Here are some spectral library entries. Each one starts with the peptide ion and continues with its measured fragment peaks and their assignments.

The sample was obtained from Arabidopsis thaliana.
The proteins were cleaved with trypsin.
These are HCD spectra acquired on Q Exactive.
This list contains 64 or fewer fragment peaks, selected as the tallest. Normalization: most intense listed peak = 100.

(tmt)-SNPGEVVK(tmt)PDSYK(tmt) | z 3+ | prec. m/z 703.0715
173.1486 / 3 | 173.4590 / 9 | 175.1560 / 5 | 188.1595 / 5 | 230.1699 / 74 tag ion | 248.1804 / 6 | 289.2087 / 6 a1 | 313.2428 / 3 | 317.2015 / 18 b1 | 376.2740 / 17 y1 |
386.2610 / 4 | 403.2494 / 13 a2 | 413.2343 / 3 b2-H2O | 431.2444 / 43 b2 | 539.3400 / 7 y2 | 585.3177 / 5 b4 | 598.3583 / 18 y6^2 | 621.3829 / 12 | 626.3707 / 63 y3 | 635.3818 / 66 b8^2 |
647.8926 / 7 y7^2 | 686.3627 / 4 a5 | 693.4097 / 3 | 697.0673 / 9 parent-H2O^3 | 697.4137 / 29 | 697.7322 / 11 | 697.9280 / 8 | 714.3608 / 27 b5 | 740.9153 / 4 | 741.4202 / 63 b10^2 |
761.9473 / 5 y9^2 | 784.9308 / 3 b11^2 | 785.4433 / 7 | 790.4548 / 4 y10^2 | 813.4313 / 21 b6 | 837.4505 / 4 | 838.4515 / 93 y5 | 838.9842 / 45 y11^2 | 839.4700 / 68 | 852.4684 / 3 |
866.4657 / 4 b12^2 | 875.4766 / 6 | 887.4853 / 4 y12-NH3^2 | 896.0027 / 11 y12^2 | 912.4971 / 21 b7 | 929.5263 / 6 | 939.5235 / 18 | 953.5598 / 5 | 966.5314 / 13 | 967.0303 / 17 |
975.0443 / 41 | 975.5420 / 100 | 1038.5767 / 6 | 1040.5977 / 6 | 1051.5980 / 4 | 1111.6265 / 4 | 1112.6294 / 8 | 1113.6295 / 9 | 1115.6405 / 6 | 1195.7094 / 8 y6 |
1294.7709 / 4 y7 | 1324.7063 / 3 | 1519.8324 / 4 | 1520.8503 / 4
Conf.: near certain

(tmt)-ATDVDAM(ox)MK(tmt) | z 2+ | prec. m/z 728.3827
173.4503 / 2 | 230.1697 / 15 tag ion | 248.1814 / 2 | 273.2117 / 3 a1 | 301.2070 / 5 b1 | 376.2747 / 5 y1 | 402.2555 / 2 b2 | 507.3161 / 4 y2 | 517.2808 / 14 b3 | 588.3503 / 2 |
590.3524 / 3 y3-CH4SO | 616.3485 / 3 b4 | 651.8648 / 1 | 652.3655 / 9 | 659.3766 / 5 | 661.3903 / 10 y4-CH4SO | 666.3793 / 1 | 674.3685 / 2 | 675.3588 / 1 | 678.9146 / 1 |
687.3811 / 3 | 695.8821 / 12 | 696.3831 / 100 parent-CH4SO^2 | 703.3835 / 3 a5 | 719.3718 / 3 parent-H2O^2 | 719.8808 / 4 | 720.8694 / 4 | 725.3885 / 3 y4 | 731.3754 / 15 b5 | 776.4125 / 4 y5-CH4SO |
802.4146 / 4 b6 | 840.4113 / 1 y5 | 875.4849 / 7 y6-CH4SO | 885.4528 / 3 b7-CH4SO | 939.4839 / 2 y6 | 949.4551 / 1 b7 | 990.5081 / 2 y7-CH4SO | 1016.4891 / 2 b8-CH4SO | 1034.4911 / 2 | 1091.5573 / 4 y8-CH4SO |
1162.5985 / 3 | 1216.6119 / 1 | 1217.6252 / 1 | 1219.6210 / 1 | 1233.6324 / 5 | 1234.6322 / 13 | 1283.6168 / 1 | 1297.6273 / 2 | 1298.6411 / 4 | 1299.6530 / 4
Conf.: near certain

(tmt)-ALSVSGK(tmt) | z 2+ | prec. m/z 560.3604
106.9517 / 2 | 106.9612 / 1 | 107.2862 / 1 | 136.0757 / 1 | 140.0849 / 1 | 173.1498 / 2 | 173.4484 / 4 | 175.1559 / 3 | 186.1526 / 2 | 188.1589 / 3 |
229.1675 / 2 | 230.1699 / 53 tag ion | 250.6914 / 1 | 273.2123 / 16 a1 | 300.2009 / 1 | 301.1656 / 1 | 301.2067 / 38 b1 | 363.2043 / 1 | 376.2759 / 12 y1 | 386.2961 / 8 a2 |
406.8344 / 1 | 413.2874 / 2 | 414.2903 / 26 b2 | 433.2967 / 16 y2 | 473.3287 / 3 a3 | 483.3123 / 4 b3-H2O | 501.3223 / 27 b3 | 519.3236 / 2 | 520.3281 / 36 y3 | 545.3575 / 3 |
546.3770 / 2 | 551.3578 / 9 parent-H2O^2 | 554.0186 / 3 | 554.3522 / 3 | 572.3968 / 7 a4 | 582.3823 / 6 b4-H2O | 599.3886 / 1 | 600.3924 / 16 b4 | 619.3964 / 19 y4 | 643.4402 / 5 |
646.4014 / 2 | 651.3952 / 2 | 662.3886 / 2 | 687.4242 / 12 b5 | 705.4305 / 3 | 706.4291 / 35 y5 | 726.4306 / 1 b6-H2O | 744.4449 / 4 b6 | 751.9572 / 1 | 760.4694 / 2 |
760.9734 / 2 | 761.4709 / 5 | 762.4564 / 9 | 801.5010 / 2 y6-H2O | 818.5074 / 2 | 819.5132 / 35 y6 | 890.5485 / 23 | 943.5887 / 2 | 944.5814 / 6 | 945.5670 / 6 |
960.5768 / 2 | 961.5864 / 47 | 962.5875 / 100 | 967.5880 / 2
Conf.: near certain

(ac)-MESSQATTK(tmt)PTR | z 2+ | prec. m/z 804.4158
102.0546 / 11 Imm-E | 146.0631 / 23 a1 | 173.4532 / 9 | 174.0580 / 35 b1 | 175.1185 / 22 y1 | 199.0709 / 11 | 230.1700 / 35 tag ion | 303.0988 / 33 b2 | 305.0966 / 10 | 356.1917 / 16 y3-NH3 |
372.1200 / 14 b3-H2O | 373.2188 / 36 y3 | 390.1315 / 13 b3 | 441.1421 / 9 | 459.1529 / 19 b4-H2O | 566.8395 / 12 | 610.3586 / 12 | 610.8560 / 23 | 645.3574 / 10 | 653.3694 / 22 y10^2 |
653.8721 / 37 | 654.3716 / 68 | 709.8860 / 11 | 717.8932 / 9 y11^2 | 718.3937 / 19 | 718.8932 / 56 | 730.4813 / 10 y4 | 774.3942 / 8 | 782.9010 / 11 | 783.4060 / 63 |
787.4019 / 16 | 795.9100 / 8 parent-NH3^2 | 796.4124 / 100 | 806.8914 / 9 | 831.5251 / 14 y5 | 832.5277 / 14 y5 iso1 | 915.5423 / 8 y6-NH3 | 916.5510 / 11 | 932.5706 / 22 y6 | 933.5737 / 31 |
986.6008 / 9 | 987.5891 / 14 | 1003.6123 / 26 y7 | 1004.6107 / 42 | 1115.6226 / 10 | 1116.6517 / 9 | 1131.6702 / 14 y8 | 1132.6660 / 19 y8 iso1 | 1133.6700 / 21 y8 iso2 | 1218.7007 / 10 y9 |
1219.6964 / 21 | 1220.7063 / 32 | 1236.6219 / 10 | 1237.6118 / 19 | 1306.7347 / 14 | 1307.7288 / 26 | 1380.6815 / 12 | 1434.6938 / 15 | 1435.7021 / 21 | 1436.7498 / 18 |
1437.7064 / 11 | 1450.7185 / 9 | 1451.7017 / 49 | 1452.7028 / 94
Conf.: near certain

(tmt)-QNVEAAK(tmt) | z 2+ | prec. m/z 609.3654
110.0706 / 4 | 117.8417 / 2 | 117.9530 / 2 | 173.1492 / 2 | 173.4450 / 4 | 173.4641 / 3 | 175.1187 / 12 | 175.1557 / 4 | 176.1590 / 5 | 188.1588 / 4 |
229.1660 / 2 | 230.1696 / 64 tag ion | 247.1952 / 2 | 248.1795 / 8 | 272.1709 / 7 | 285.0100 / 2 | 330.2316 / 15 a1 | 355.0684 / 9 | 358.2277 / 32 b1 | 376.2752 / 24 y1 |
401.2726 / 2 | 444.2770 / 4 a2 | 447.3125 / 19 y2 | 472.2703 / 28 b2 | 475.2561 / 6 | 517.3533 / 2 | 518.3498 / 28 y3 | 543.3463 / 14 a3 | 556.8185 / 3 | 571.3384 / 21 b3 |
576.8176 / 7 | 587.3096 / 8 | 587.8293 / 4 | 599.8243 / 4 | 600.3654 / 9 parent-H2O^2 | 600.8545 / 36 parent-NH3^2 | 629.3841 / 3 y4-H2O | 647.3926 / 30 y4 | 657.3804 / 3 | 672.3928 / 4 |
682.3554 / 3 | 683.3707 / 2 | 693.3829 / 3 | 699.3821 / 2 | 700.3815 / 31 b4 | 701.6876 / 5 | 702.0240 / 2 | 746.4614 / 16 y5 | 756.4503 / 2 | 771.4194 / 21 b5 |
814.4181 / 2 | 815.4451 / 3 | 842.4543 / 20 b6 | 859.4946 / 3 | 860.4995 / 43 y6 | 947.4378 / 7 | 971.5396 / 5 | 988.5560 / 20 | 1042.5458 / 8 | 1043.5795 / 12 |
1046.5906 / 3 | 1058.5786 / 2 | 1059.5978 / 44 | 1060.5986 / 100
Conf.: near certain